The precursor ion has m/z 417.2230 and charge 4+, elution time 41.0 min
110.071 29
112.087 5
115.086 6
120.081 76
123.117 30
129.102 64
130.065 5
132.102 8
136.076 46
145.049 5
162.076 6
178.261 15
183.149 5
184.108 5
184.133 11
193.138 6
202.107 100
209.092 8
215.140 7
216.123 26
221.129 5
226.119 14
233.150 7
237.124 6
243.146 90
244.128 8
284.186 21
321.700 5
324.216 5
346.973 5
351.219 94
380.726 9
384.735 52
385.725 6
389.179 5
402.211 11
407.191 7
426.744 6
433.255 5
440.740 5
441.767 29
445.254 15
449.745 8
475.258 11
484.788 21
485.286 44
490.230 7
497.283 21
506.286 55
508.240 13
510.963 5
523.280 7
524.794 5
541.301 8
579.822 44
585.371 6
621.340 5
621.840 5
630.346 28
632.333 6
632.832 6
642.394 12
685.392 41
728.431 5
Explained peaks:
y1+ +L: 132.102
y7++: 441.767
y8++ +E: 506.286
y9++ +F: 579.822
y10++ +T: 630.346
b2+ +DK: 244.128
b3+ +Y: 407.191
b4+ +T: 508.240
y7-NH3++: 433.255
y8-H2O++: 497.283
y10-H2O++: 621.340
b2-H2O+: 226.119
b3-H2O+: 389.179
b4-H2O+: 490.230
H immonium: 110.071
R-NH3 immonium: 112.087
F immonium: 120.081
Y immonium: 136.076
y10-H2O++ iso1: 621.840
Assignment: DKYTFELSRRTHL
ID confidence: confident, 98%
Mods: none; Error: -0.3 ppm; Intensity explained: 33%; Bond coverage: 6 of 12; Source protein: Vitamin D-binding protein (GC, P02774); Species: Homo sapiens; Measured neutral mass: 1664.863 Da

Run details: Organism(s): Homo sapiens. The sample: material: brain tumor tissue; clinical group: medulloblastoma; extract: HLA class II immunoprecipitation (Tü39 and L243). These peptides were analyzed without prior protease digestion. Measured on Orbitrap Fusion Lumos (HCD).